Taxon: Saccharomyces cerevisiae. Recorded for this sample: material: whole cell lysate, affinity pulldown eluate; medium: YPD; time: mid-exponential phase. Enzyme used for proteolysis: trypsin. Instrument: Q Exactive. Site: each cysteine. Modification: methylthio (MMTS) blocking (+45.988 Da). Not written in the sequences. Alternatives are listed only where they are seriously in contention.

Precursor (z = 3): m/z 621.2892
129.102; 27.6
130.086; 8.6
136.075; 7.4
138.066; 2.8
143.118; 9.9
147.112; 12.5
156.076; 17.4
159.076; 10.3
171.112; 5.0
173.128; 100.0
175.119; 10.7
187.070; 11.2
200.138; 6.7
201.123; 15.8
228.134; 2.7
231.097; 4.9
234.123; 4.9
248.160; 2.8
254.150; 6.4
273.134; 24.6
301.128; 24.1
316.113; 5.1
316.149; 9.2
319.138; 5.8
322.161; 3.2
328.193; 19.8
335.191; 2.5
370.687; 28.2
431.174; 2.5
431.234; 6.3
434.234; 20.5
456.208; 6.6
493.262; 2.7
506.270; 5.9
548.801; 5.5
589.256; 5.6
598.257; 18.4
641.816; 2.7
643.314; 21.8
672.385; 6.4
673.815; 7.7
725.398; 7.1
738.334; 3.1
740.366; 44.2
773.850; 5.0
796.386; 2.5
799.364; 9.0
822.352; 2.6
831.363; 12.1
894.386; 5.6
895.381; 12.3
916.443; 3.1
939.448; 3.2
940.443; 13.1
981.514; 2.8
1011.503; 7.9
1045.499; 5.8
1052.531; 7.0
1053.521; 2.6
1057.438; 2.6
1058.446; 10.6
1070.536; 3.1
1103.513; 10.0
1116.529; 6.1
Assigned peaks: y1 +K 147.112 | y5 672.385 | y7 +ED 916.443 | y8 +E 1045.499 | y9 +A 1116.529 | y11^2+ +TE 673.815 | y12^2+ +E 738.334 | y13^2+ +A 773.850 | y14^2+ +D 831.363 | b2 +SL 201.123 | b3 +D 316.149 | y1-H2O 129.102 | y1-NH3 130.086 | y9-CH4SO 1052.531 | y11-CH4SO^2+ 641.816 | y14-CH4SO^2+ 799.364 | y14-H2O^2+ 822.352 | b10-H2O 1057.438 | a2 173.128 | DAE internal 316.113 | AETE internal 431.174
Putative peptide: SLDAETEAEEDHM(+15.99)LKK
P(correct): 99%
Lower-ranked matches: -
Mods: oxidation on M13; Molecular formula: C76H124N20O32S; Precursor error: +2.5 ppm; Explained intensity: 37%; Protein match: DNA-directed RNA polymerase II subunit RPB1 (RPO21, P04050); Location: 1247-1262; Species: Saccharomyces cerevisiae